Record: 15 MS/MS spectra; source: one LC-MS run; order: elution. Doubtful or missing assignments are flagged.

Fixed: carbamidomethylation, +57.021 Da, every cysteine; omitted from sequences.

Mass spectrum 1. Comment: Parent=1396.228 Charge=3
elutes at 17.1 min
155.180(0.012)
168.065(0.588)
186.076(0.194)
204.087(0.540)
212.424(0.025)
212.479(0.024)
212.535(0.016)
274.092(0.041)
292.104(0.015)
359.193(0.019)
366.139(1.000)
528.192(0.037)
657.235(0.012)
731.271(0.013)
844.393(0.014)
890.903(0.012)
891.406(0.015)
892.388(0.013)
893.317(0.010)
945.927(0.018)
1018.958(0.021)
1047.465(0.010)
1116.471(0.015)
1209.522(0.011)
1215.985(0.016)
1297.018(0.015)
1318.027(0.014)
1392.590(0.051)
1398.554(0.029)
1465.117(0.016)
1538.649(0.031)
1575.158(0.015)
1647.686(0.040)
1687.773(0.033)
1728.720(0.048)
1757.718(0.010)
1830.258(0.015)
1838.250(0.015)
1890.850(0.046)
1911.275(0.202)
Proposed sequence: NASVSISHNSCTAPDK with an N-glycan of about 2499 Da, composition not settled
Assignment confidence: 90%
Other possibilities: -
Peak identities: 168.065 (HexNAc-2H2O oxonium) | 186.076 (HexNAc-H2O oxonium) | 204.087 (HexNAc oxonium) | 359.193 (y3) | 366.139 (HexHexNAc oxonium) | 528.192 (Hex2HexNAc oxonium) | 844.393 (Y0²⁺) | 892.388 (y8) | 945.927 (Y1²⁺) | 1018.958 (Y1+Fuc²⁺) | 1047.465 (Y2²⁺) | 1116.471 (y10) | 1209.522 (Y4²⁺) | 1687.773 (Y0) | 1890.850 (Y1)

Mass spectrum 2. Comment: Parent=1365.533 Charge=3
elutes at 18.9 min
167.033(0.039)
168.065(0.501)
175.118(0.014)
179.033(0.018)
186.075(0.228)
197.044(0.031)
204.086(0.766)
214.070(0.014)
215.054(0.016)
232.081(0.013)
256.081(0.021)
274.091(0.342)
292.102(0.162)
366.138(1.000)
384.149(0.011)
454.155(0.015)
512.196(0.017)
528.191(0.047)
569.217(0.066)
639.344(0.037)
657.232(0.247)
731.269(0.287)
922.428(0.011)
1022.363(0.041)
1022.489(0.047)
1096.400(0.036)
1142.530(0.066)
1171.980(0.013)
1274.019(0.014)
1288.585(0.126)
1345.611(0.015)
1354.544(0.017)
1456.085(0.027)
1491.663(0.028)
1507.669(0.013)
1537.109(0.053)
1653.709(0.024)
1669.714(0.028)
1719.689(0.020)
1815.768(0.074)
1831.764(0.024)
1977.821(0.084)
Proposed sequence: ANDTSYIR carrying about 3155 Da of N-glycan of unsettled composition
Assignment confidence: 90%
Other possibilities: -
Peak identities: 168.065 (HexNAc-2H2O oxonium) | 175.118 (y1) | 186.075 (HexNAc-H2O oxonium) | 204.086 (HexNAc oxonium) | 274.091 (NeuAc-H2O oxonium) | 292.102 (NeuAc oxonium) | 366.138 (HexHexNAc oxonium) | 384.149 (b4-H2O) | 512.196 (HexHexNAcFuc oxonium) | 528.191 (Hex2HexNAc oxonium) | 639.344 (y5) | 657.232 (HexHexNAcNeuAc oxonium) | 1142.530 (Y1) | 1288.585 (Y1+Fuc) | 1345.611 (Y2) | 1491.663 (Y2+Fuc) | 1507.669 (Y3) | 1669.714 (Y4) | 1831.764 (Y5)

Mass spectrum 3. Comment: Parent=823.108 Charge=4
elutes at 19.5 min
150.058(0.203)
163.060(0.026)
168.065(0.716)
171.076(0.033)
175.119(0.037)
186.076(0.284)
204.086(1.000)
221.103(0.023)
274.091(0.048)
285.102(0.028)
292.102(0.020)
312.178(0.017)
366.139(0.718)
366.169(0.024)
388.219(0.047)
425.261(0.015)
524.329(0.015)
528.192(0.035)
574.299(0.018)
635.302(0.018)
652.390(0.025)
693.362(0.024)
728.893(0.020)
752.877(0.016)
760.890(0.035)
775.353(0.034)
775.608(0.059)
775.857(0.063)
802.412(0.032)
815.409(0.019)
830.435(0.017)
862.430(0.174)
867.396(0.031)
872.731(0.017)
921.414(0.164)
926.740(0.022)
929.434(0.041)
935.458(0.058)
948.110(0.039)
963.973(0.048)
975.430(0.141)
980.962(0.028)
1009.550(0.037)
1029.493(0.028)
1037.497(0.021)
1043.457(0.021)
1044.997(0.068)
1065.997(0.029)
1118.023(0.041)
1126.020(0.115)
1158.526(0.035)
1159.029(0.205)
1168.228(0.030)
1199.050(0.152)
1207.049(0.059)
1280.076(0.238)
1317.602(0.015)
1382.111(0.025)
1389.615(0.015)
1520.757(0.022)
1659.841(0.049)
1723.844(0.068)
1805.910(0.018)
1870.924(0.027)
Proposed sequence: M[Oxidation]HLNGSNVQVLHR with an N-glycan of about 1769 Da, composition not settled
Assignment confidence: 90%
Other possibilities: -
Peak identities: 168.065 (HexNAc-2H2O oxonium) | 175.119 (y1) | 186.076 (HexNAc-H2O oxonium) | 204.086 (HexNAc oxonium) | 221.103 (b2-CH4SO) | 285.102 (b2) | 312.178 (y2) | 366.139 (HexHexNAc oxonium) | 425.261 (y3) | 524.329 (y4) | 528.192 (Hex2HexNAc oxonium) | 652.390 (y5) | 760.890 (Y0²⁺) | 862.430 (Y1²⁺) | 935.458 (Y1+Fuc²⁺) | 963.973 (Y2²⁺) | 1009.550 (y9) | 1044.997 (Y3²⁺) | 1126.020 (Y4²⁺) | 1207.049 (Y5²⁺) | 1520.757 (Y0) | 1723.844 (Y1)

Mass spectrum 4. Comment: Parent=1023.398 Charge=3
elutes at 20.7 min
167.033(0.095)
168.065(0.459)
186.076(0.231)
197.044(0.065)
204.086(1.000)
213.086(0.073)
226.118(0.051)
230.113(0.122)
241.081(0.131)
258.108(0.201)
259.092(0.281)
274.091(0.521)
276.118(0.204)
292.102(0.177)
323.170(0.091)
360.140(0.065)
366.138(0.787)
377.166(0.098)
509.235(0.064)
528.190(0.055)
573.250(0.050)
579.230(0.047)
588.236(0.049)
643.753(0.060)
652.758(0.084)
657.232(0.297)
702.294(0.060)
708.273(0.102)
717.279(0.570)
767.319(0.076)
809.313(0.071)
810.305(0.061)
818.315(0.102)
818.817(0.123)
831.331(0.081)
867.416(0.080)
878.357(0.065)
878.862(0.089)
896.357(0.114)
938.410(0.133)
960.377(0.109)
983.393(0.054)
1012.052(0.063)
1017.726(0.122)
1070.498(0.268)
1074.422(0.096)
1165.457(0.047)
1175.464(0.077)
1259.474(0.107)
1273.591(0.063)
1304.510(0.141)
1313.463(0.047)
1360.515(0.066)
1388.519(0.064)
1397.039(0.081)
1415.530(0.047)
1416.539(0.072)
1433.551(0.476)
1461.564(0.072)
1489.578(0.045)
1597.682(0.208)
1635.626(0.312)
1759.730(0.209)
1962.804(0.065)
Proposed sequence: no reliable match

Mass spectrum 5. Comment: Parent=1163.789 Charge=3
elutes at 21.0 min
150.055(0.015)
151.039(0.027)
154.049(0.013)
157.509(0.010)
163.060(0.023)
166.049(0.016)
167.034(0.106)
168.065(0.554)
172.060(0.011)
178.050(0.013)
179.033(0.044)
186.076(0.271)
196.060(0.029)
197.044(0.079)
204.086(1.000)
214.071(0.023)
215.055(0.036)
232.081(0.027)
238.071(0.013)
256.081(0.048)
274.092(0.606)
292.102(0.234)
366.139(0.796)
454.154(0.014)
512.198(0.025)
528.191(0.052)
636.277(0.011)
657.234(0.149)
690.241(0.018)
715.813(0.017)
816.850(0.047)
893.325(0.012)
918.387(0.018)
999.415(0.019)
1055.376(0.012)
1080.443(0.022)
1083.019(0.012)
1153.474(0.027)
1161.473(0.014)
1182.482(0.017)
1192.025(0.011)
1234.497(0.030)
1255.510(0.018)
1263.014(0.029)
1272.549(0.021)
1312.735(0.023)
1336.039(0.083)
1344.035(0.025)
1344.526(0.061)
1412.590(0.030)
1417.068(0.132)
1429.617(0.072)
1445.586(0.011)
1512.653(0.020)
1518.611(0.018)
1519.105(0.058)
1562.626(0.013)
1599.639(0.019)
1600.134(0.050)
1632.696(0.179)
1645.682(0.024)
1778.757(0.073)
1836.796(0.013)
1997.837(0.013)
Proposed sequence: no reliable match

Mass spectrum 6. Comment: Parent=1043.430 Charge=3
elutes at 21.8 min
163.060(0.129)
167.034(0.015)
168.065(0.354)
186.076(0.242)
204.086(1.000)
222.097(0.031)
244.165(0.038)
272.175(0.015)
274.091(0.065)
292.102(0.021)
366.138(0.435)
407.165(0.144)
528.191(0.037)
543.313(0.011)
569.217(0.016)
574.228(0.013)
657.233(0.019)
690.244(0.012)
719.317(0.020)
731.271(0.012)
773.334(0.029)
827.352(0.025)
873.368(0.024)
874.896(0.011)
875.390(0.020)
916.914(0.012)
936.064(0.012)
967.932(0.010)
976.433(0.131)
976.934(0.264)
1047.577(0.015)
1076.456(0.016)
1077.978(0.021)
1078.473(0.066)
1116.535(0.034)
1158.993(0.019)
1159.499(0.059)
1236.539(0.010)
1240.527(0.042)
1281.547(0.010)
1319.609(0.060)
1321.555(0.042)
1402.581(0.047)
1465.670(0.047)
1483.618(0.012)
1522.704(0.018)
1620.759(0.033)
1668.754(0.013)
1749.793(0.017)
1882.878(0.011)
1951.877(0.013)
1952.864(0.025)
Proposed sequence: no confident match

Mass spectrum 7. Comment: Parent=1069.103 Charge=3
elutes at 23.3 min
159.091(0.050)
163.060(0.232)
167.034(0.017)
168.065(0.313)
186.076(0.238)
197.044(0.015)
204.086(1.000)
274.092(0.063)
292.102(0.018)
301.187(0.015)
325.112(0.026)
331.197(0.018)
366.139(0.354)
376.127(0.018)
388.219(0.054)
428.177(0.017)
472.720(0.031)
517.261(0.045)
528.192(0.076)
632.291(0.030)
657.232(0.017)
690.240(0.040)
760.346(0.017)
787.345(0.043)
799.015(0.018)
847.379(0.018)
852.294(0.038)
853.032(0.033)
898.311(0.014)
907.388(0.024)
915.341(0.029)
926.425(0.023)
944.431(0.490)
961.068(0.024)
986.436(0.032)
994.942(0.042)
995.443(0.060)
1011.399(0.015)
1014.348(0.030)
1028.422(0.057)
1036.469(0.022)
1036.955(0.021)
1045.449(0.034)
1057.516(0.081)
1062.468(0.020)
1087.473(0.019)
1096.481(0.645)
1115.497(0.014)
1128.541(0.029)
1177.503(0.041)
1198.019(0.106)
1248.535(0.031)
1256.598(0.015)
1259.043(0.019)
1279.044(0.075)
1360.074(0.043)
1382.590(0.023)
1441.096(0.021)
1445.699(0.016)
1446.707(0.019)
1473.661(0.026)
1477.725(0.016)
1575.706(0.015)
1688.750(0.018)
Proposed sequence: WNNTGCQALPSQDEGPSK with an N-glycan of about 1216 Da, composition not settled
Assignment confidence: 90%
Other possibilities: -
Peak identities: 159.091 (W immonium) | 168.065 (HexNAc-2H2O oxonium) | 186.076 (HexNAc-H2O oxonium) | 204.086 (HexNAc oxonium) | 331.197 (y3) | 366.139 (HexHexNAc oxonium) | 388.219 (y4) | 428.177 (int PSQD) | 472.720 (y9²⁺) | 517.261 (y5) | 528.192 (Hex2HexNAc oxonium) | 632.291 (y6) | 760.346 (y7) | 799.015 (Y2³⁺) | 847.379 (y8) | 853.032 (Y3³⁺) | 915.341 (b8-NH3) | 926.425 (y9-H2O) | 944.431 (y9) | 961.068 (Y5³⁺) | 994.942 (Y0²⁺) | 995.443 (Y0²⁺ iso1) | 1028.422 (b9-NH3) | 1045.449 (b9) | 1057.516 (y10) | 1096.481 (Y1²⁺) | 1198.019 (Y2²⁺) | 1279.044 (Y3²⁺) | 1360.074 (Y4²⁺) | 1441.096 (Y5²⁺) | 1473.661 (y14) | 1688.750 (y16)

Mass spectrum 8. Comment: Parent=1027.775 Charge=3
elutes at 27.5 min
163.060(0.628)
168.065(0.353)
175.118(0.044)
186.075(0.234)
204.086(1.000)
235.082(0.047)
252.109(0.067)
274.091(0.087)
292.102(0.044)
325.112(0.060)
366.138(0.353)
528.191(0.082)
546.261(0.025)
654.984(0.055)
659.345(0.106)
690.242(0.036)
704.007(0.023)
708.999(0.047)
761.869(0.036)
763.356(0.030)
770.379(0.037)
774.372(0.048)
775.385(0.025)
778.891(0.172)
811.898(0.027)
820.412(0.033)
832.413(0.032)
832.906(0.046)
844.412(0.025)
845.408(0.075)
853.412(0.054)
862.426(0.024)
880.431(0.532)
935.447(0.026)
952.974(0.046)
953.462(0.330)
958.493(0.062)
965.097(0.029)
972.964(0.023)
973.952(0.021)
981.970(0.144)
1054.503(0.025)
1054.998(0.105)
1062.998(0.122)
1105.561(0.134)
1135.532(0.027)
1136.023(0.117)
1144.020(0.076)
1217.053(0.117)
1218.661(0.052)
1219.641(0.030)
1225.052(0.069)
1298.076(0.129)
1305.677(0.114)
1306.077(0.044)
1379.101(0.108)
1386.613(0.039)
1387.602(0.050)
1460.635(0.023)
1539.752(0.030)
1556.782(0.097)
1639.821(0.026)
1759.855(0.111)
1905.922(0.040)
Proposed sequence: NHSIFLADINQER carrying about 1525 Da of N-glycan of unsettled composition
Assignment confidence: 90%
Other possibilities: -
Peak identities: 168.065 (HexNAc-2H2O oxonium) | 175.118 (y1) | 186.075 (HexNAc-H2O oxonium) | 204.086 (HexNAc oxonium) | 235.082 (b2-NH3) | 252.109 (b2) | 366.138 (HexHexNAc oxonium) | 528.191 (Hex2HexNAc oxonium) | 546.261 (y4) | 654.984 (Y2³⁺) | 659.345 (y5) | 708.999 (Y3³⁺) | 774.372 (y6) | 778.891 (Y0²⁺) | 845.408 (y7) | 880.431 (b8-H2O) | 953.462 (Y1+Fuc²⁺) | 958.493 (y8) | 981.970 (Y2²⁺) | 1054.998 (Y2+Fuc²⁺) | 1062.998 (Y3²⁺) | 1105.561 (y9) | 1144.020 (Y4²⁺) | 1225.052 (Y5²⁺) | 1305.677 (y11) | 1556.782 (Y0) | 1759.855 (Y1) | 1905.922 (Y1+Fuc)

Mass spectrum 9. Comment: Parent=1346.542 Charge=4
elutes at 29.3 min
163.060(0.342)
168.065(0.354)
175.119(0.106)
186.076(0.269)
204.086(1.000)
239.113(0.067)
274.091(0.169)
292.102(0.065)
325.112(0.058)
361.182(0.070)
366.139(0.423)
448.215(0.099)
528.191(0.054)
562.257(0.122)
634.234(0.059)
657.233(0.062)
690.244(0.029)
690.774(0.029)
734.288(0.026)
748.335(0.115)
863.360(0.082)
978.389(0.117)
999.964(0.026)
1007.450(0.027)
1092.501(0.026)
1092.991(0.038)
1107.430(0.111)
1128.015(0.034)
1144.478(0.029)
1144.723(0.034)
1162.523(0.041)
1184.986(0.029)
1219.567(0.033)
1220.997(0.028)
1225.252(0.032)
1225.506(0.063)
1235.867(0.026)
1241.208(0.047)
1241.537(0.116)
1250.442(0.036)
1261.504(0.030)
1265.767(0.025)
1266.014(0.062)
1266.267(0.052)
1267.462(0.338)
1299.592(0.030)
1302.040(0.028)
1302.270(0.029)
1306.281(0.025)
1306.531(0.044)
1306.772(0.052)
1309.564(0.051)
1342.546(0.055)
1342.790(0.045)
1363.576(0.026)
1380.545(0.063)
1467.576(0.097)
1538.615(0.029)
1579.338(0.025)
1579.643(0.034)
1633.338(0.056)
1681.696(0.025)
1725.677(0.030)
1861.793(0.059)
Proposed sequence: not identified

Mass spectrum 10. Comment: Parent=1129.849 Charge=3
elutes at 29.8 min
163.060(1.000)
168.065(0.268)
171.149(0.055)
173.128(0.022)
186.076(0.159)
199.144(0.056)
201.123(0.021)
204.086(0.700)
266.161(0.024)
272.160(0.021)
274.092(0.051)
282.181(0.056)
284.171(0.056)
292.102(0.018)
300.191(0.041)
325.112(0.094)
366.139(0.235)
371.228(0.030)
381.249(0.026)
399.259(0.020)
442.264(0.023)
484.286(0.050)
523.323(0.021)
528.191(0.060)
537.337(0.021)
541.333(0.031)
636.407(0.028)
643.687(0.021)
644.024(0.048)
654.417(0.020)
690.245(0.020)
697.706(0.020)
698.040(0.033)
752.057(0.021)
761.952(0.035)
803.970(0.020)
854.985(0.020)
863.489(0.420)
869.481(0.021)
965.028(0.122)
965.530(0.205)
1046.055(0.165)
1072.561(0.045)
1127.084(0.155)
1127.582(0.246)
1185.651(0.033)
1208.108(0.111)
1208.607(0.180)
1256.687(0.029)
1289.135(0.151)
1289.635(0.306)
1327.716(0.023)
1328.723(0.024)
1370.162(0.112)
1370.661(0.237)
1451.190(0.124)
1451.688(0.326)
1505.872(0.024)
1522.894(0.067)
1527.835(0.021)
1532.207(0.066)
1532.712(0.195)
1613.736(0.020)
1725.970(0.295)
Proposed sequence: VVTVAALGTNISIHK plus an N-glycan near 1865 Da; its composition is open
Assignment confidence: 90%
Other possibilities: -
Peak identities: 168.065 (HexNAc-2H2O oxonium) | 171.149 (a2) | 173.128 (int VT-CO) | 186.076 (HexNAc-H2O oxonium) | 199.144 (b2) | 201.123 (int VT) | 204.086 (HexNAc oxonium) | 266.161 (y2-H2O) | 272.160 (int TVA) | 282.181 (b3-H2O) | 284.171 (y2) | 300.191 (b3) | 366.139 (HexHexNAc oxonium) | 371.228 (int VTVA) | 381.249 (b4-H2O) | 399.259 (b4) | 484.286 (y4) | 523.323 (b6-H2O) | 528.191 (Hex2HexNAc oxonium) | 541.333 (b6) | 636.407 (b7-H2O) | 643.687 (Y2³⁺) | 654.417 (b7) | 697.706 (Y3³⁺) | 698.040 (Y3³⁺ iso1) | 761.952 (Y0²⁺) | 863.489 (Y1²⁺) | 869.481 (y8) | 965.028 (Y2²⁺) | 965.530 (Y2²⁺ iso1) | 1046.055 (Y3²⁺) | 1127.084 (Y4²⁺) | 1127.582 (Y4²⁺ iso1) | 1208.108 (Y5²⁺) | 1208.607 (Y5²⁺ iso1) | 1522.894 (Y0) | 1725.970 (Y1)

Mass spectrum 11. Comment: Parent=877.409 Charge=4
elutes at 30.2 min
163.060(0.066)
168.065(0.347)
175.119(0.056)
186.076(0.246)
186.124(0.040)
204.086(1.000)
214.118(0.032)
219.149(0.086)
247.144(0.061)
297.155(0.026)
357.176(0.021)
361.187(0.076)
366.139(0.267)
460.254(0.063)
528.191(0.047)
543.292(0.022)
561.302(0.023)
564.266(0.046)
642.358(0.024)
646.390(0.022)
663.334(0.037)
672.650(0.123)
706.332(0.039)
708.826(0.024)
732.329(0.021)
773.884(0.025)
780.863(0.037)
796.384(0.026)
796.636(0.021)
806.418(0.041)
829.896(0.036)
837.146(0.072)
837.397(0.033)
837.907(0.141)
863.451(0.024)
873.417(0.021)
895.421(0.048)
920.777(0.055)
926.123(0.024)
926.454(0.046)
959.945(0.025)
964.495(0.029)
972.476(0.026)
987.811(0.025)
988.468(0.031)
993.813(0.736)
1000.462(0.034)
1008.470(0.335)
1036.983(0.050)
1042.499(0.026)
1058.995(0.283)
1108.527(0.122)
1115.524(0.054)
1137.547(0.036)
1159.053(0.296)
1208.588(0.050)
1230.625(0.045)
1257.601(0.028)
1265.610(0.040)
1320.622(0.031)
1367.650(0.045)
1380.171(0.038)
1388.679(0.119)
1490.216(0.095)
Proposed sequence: FVNVTVTPEDQCRPNNVCTGVLTR plus an N-glycan near 730 Da; its composition is open
Assignment confidence: 90%
Other possibilities: -
Peak identities: 168.065 (HexNAc-2H2O oxonium) | 175.119 (y1) | 186.076 (HexNAc-H2O oxonium) | 186.124 (y3-H2O²⁺) | 204.086 (HexNAc oxonium) | 214.118 (int VN) | 219.149 (a2) | 247.144 (b2) | 361.187 (b3) | 366.139 (HexHexNAc oxonium) | 460.254 (b4) | 528.191 (Hex2HexNAc oxonium) | 543.292 (b5-H2O) | 561.302 (b5) | 642.358 (b6-H2O) | 646.390 (y6) | 672.650 (y17³⁺) | 706.332 (y18³⁺) | 796.384 (Y2⁴⁺) | 796.636 (Y2⁴⁺ iso1) | 806.418 (y7) | 837.907 (y14²⁺) | 895.421 (y15²⁺) | 926.123 (Y0³⁺) | 926.454 (Y0³⁺ iso1) | 959.945 (y16²⁺) | 993.813 (Y1³⁺) | 1008.470 (y17²⁺) | 1058.995 (y18²⁺) | 1108.527 (y19²⁺) | 1115.524 (Y3³⁺) | 1159.053 (y20²⁺) | 1208.588 (y21²⁺) | 1265.610 (y22²⁺) | 1388.679 (Y0²⁺) | 1490.216 (Y1²⁺)

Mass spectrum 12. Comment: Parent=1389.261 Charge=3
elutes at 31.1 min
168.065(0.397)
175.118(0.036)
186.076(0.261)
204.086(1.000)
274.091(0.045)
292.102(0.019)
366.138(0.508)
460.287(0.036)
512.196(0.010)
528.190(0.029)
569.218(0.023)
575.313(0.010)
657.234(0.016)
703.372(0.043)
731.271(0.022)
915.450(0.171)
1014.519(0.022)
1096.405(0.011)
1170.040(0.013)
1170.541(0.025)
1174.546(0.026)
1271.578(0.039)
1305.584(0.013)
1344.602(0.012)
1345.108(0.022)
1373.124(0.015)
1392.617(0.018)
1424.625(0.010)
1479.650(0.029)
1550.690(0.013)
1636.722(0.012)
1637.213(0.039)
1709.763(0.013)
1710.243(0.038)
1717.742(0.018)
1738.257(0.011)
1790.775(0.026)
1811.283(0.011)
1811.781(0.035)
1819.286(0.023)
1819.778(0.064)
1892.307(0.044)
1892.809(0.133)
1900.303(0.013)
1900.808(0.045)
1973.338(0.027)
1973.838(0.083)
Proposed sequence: GLTFQQNASSMCVPDQDTAIR, glycosylated (about 1826 Da of glycan, composition uncertain), taking the precursor as the M+1 isotope peak
Assignment confidence: 90%
Other possibilities: -
Peak identities: 168.065 (HexNAc-2H2O oxonium) | 175.118 (y1) | 186.076 (HexNAc-H2O oxonium) | 204.086 (HexNAc oxonium) | 366.138 (HexHexNAc oxonium) | 460.287 (y4) | 528.190 (Hex2HexNAc oxonium) | 575.313 (y5) | 703.372 (y6) | 915.450 (y8) | 1014.519 (y9) | 1170.040 (Y0²⁺) | 1170.541 (Y0²⁺ iso1) | 1174.546 (y10) | 1271.578 (Y1²⁺) | 1305.584 (y11) | 1373.124 (Y2²⁺) | 1392.617 (y12) | 1424.625 (b13) | 1479.650 (y13) | 1550.690 (y14)

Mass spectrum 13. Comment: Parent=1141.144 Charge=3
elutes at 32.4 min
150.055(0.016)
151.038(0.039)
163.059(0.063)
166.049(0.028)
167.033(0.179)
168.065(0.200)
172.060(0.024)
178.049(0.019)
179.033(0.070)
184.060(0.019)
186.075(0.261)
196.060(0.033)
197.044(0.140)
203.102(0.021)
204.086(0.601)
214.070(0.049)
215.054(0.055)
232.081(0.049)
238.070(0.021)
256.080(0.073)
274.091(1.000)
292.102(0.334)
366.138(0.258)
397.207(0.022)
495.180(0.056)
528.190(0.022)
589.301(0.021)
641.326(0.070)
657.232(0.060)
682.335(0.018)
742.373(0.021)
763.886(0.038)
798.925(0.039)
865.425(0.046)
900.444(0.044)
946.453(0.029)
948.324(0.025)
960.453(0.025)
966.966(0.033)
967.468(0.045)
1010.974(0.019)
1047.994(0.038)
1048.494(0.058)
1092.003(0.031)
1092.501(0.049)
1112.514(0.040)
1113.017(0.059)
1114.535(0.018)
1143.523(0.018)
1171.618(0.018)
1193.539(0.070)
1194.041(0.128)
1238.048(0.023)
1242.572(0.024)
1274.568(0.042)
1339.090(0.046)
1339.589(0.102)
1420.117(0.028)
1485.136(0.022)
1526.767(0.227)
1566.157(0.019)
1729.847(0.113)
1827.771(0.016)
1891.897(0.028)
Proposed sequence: none found

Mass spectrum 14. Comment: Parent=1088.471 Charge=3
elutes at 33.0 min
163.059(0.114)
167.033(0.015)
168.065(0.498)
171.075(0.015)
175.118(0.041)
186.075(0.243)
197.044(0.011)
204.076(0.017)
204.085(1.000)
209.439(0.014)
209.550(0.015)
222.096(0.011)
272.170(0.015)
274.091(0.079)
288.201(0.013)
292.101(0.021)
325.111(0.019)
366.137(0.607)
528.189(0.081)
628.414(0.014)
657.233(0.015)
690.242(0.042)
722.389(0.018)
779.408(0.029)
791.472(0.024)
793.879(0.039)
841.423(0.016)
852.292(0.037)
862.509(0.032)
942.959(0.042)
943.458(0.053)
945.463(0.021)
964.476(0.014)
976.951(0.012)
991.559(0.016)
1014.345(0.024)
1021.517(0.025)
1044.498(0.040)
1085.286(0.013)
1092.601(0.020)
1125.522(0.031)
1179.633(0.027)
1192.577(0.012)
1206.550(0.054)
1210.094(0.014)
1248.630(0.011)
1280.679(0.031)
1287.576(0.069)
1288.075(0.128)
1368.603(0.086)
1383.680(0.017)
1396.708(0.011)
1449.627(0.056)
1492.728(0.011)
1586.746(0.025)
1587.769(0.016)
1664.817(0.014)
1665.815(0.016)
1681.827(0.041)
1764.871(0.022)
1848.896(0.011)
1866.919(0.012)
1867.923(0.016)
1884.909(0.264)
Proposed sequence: TANDTSTEAYNLLLR carrying about 1582 Da of N-glycan of unsettled composition
Assignment confidence: 90%
Other possibilities: -
Peak identities: 168.065 (HexNAc-2H2O oxonium) | 175.118 (y1) | 186.075 (HexNAc-H2O oxonium) | 204.085 (HexNAc oxonium) | 288.201 (y2) | 366.137 (HexHexNAc oxonium) | 528.189 (Hex2HexNAc oxonium) | 628.414 (y5) | 791.472 (y6) | 841.423 (Y0²⁺) | 862.509 (y7) | 942.959 (Y1²⁺) | 943.458 (Y1²⁺ iso1) | 991.559 (y8) | 1044.498 (Y2²⁺) | 1092.601 (y9) | 1125.522 (Y3²⁺) | 1179.633 (y10) | 1206.550 (Y4²⁺) | 1280.679 (y11) | 1287.576 (Y5²⁺) | 1288.075 (Y5²⁺ iso1) | 1492.728 (y13-NH3) | 1681.827 (Y0) | 1884.909 (Y1)

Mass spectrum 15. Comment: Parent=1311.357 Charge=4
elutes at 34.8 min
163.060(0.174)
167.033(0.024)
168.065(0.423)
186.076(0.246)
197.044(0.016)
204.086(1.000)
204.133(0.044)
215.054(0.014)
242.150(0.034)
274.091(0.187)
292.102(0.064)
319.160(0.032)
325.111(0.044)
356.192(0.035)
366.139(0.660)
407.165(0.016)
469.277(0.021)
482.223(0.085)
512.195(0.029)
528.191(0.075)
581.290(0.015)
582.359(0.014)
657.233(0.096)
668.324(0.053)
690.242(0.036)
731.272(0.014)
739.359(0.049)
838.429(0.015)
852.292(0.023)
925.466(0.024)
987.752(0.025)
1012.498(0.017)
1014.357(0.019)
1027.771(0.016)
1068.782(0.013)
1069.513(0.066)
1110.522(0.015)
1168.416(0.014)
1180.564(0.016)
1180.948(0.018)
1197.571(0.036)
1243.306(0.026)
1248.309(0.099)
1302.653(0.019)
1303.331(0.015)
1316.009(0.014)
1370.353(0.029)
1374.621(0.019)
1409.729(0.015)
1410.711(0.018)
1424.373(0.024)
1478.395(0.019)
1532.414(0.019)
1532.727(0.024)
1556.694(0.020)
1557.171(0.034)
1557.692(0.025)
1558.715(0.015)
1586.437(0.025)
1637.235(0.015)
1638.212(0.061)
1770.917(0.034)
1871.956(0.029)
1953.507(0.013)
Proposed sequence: IQNILSEKPTVTTVYANNGSVLQGSSVASVYDGK carrying about 1703 Da of N-glycan of unsettled composition
Assignment confidence: 90%
Other possibilities: -
Peak identities: 168.065 (HexNAc-2H2O oxonium) | 186.076 (HexNAc-H2O oxonium) | 204.086 (HexNAc oxonium) | 204.133 (y2) | 242.150 (b2) | 319.160 (y3) | 356.192 (b3) | 366.139 (HexHexNAc oxonium) | 469.277 (b4) | 482.223 (y4) | 528.191 (Hex2HexNAc oxonium) | 581.290 (y5) | 582.359 (b5) | 668.324 (y6) | 739.359 (y7) | 838.429 (y8) | 925.466 (y9) | 1012.498 (y10) | 1027.771 (Y3⁴⁺) | 1069.513 (y11) | 1197.571 (y12) | 1248.309 (Y1³⁺) | 1409.729 (y14) | 1871.956 (Y1²⁺)

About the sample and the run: The proteins had been digested by trypsin. The method of fragmentation was HCD.